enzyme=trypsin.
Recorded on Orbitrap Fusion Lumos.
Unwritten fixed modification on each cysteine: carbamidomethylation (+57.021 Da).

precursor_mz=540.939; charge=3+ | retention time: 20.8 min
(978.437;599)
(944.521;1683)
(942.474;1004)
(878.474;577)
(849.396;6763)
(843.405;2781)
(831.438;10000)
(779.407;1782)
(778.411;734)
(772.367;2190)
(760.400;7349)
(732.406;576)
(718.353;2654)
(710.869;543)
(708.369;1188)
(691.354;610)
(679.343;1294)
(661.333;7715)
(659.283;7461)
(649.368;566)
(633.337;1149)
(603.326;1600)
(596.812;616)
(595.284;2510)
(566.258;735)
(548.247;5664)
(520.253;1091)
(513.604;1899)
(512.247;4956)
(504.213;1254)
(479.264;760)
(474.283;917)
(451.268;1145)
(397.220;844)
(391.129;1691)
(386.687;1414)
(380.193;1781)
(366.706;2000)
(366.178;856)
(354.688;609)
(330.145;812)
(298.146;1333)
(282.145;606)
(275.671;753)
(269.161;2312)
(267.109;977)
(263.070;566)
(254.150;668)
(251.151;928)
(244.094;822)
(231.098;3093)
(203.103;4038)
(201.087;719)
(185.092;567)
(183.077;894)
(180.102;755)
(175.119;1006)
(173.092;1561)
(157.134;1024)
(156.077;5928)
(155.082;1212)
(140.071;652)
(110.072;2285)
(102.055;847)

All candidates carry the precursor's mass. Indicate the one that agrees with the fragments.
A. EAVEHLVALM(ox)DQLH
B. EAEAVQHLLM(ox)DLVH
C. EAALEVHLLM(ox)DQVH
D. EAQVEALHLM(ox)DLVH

EAVEHLVALM(ox)DQLH, option A. Looking at matched b and y ions, we get 17 for A, 3 for B, 3 for C and 3 for D.

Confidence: firm, 99%
Explained peaks:
156.077 y1+
269.161 y2+
397.220 y3+
512.247 y4+
659.283 y5+
330.145 y5++
772.367 y6+
386.687 y6++
843.405 y7+
942.474 y8+
596.812 y10++
661.333 y11++
710.869 y12++
201.087 b2+
566.258 b5+
679.343 b6+
778.411 b7+
251.151 y2-H2O+
380.193 y3-NH3+
595.284 y5-CH4SO+
298.146 y5-CH4SO++
708.369 y6-CH4SO+
354.688 y6-CH4SO++
779.407 y7-CH4SO+
878.474 y8-CH4SO+
183.077 b2-H2O+
282.145 b3-H2O+
548.247 b5-H2O+
760.400 b7-H2O+
831.438 b8-H2O+
944.521 b9-H2O+
102.055 a1+
173.092 a2+
244.094 internal-DQ
263.070 internal-M(ox)D
267.109 internal-EH
366.178 internal-VEH
391.129 internal-M(ox)DQ
479.264 internal-VEHL
504.213 internal-LM(ox)DQ
110.072 imm(H)
Likely co-fragmented peptide: TEMDEWIR (2+), giving y1+ 175.119, b2+ 231.098, y3+ 474.283, y4+ 603.326, y5+ 718.353, y6+ 849.396, y7+ 978.437